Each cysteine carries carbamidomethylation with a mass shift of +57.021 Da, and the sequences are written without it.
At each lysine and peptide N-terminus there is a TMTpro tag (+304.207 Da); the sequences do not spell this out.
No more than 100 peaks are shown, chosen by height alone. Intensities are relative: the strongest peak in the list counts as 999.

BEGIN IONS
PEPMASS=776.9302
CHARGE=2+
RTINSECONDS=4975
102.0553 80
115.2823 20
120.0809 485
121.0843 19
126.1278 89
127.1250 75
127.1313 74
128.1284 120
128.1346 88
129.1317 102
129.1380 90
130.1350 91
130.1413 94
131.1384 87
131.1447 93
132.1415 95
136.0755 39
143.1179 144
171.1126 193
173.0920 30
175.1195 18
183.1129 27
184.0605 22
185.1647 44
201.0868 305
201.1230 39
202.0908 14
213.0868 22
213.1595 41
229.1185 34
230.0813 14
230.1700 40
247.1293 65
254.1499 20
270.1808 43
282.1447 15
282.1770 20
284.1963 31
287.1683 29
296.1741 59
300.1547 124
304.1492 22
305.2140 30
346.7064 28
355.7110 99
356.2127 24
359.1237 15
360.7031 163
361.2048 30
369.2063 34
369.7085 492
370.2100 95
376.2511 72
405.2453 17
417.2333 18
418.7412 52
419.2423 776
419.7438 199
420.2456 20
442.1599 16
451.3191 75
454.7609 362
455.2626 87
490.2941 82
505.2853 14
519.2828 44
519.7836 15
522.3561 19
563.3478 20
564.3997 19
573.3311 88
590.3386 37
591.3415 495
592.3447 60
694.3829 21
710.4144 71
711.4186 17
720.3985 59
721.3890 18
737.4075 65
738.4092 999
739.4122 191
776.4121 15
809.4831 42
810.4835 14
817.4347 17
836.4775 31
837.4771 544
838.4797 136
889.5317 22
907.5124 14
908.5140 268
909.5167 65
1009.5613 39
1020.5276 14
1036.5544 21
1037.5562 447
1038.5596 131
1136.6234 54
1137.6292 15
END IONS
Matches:
1. ANTFVAEVLGLD (prob. 0.99)
Modifications: only the fixed ones
Elemental formula: C64[13C]7H114N14[15N]2O22
Precursor mass error: -0.7 ppm
Intensity explained: 67%
Cleavages seen: 10 of 11
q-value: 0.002
Neutral mass: 1551.846 Da
Residues the ladder does not order: L11-D12
Ion assignments:
247.1293 → y2 +LD
304.1492 → y3 +G
417.2333 → y4 +L
376.2511 → b1 +A
490.2941 → b2 +N
591.3415 → b3 +T
738.4092 → b4 +F
837.4771 → b5 +V
908.5140 → b6 +A
1037.5562 → b7 +E
1136.6234 → b8 +V
229.1185 → y2-H2O
573.3311 → b3-H2O
720.3985 → b4-H2O
721.3890 → b4-NH3
1020.5276 → b7-NH3
563.3478 → a3
710.4144 → a4
809.4831 → a5
1009.5613 → a7
143.1179 → VA-CO internal
171.1126 → VA internal
173.0920 → AE-CO internal
185.1647 → VL-CO internal
201.0868 → AE internal
213.1595 → VL internal
270.1808 → VLG internal
282.1447 → VAE-H2O internal
284.1963 → LGL internal
300.1547 → VAE internal
102.0553 → imm. E
120.0809 → imm. F
305.2140 → whole tag
126.1278 → tag reporter
127.1250 → tag reporter
127.1313 → tag reporter
128.1284 → tag reporter
128.1346 → tag reporter
129.1317 → tag reporter
129.1380 → tag reporter
130.1350 → tag reporter
130.1413 → tag reporter
131.1384 → tag reporter
131.1447 → tag reporter
132.1415 → tag reporter
121.0843 → imm. F 13C
202.0908 → AE internal 13C
592.3447 → b3 13C
711.4186 → a4 13C
739.4122 → b4 13C
810.4835 → a5 13C
838.4797 → b5 13C
909.5167 → b6 13C
1038.5596 → b7 13C
1137.6292 → b8 13C

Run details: The analysed material came from Arabidopsis thaliana. Sample conditions: material: seedlings; medium: MS solid medium. Protease used: trypsin. Data were collected with HCD fragmentation on Q Exactive HF.